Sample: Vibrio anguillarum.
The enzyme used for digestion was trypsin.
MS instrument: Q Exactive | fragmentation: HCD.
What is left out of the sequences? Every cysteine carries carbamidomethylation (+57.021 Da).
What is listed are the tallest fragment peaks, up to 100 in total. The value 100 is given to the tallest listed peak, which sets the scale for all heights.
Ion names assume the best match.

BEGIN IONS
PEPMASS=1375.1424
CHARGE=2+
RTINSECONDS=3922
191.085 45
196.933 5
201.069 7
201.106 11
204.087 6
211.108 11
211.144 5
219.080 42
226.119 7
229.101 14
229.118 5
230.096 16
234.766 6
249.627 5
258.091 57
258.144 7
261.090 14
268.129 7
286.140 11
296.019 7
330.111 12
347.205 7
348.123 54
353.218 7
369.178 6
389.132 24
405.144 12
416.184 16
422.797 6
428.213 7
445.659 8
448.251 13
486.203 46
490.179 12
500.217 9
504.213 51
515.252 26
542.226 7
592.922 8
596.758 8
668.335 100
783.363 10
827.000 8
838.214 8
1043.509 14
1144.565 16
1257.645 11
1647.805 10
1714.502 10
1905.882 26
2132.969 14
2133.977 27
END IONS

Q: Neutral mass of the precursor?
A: 2748.270 Da, obtained as 2 × (m/z − 1.00728).

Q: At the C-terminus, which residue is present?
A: Arginine (R).

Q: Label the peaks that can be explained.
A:
  191.09 a2
  201.07 b2-H2O
  201.11 internal PM-CO
  211.11 internal EV-H2O
  211.14 internal IP
  219.08 b2
  229.10 internal PM
  229.12 internal EV
  230.10 internal PC-CO
  258.09 internal PC
  261.09 internal ME
  268.13 internal EVG-H2O
  286.14 internal EVG
  330.11 b3-H2O
  347.21 y3
  348.12 b3
  389.13 internal MPC
  448.25 y4
  486.20 b5-H2O
  490.18 internal PCMT
  504.21 b5
  668.34 y6
  783.36 y7
  1043.51 y9
  1144.57 y10
  1257.65 y11
  1647.81 y15
  2132.97 y19
  2133.98 y19 isotope

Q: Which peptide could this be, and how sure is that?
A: SMEVGIPMPCMTSALTFLDGYTTAR (98%)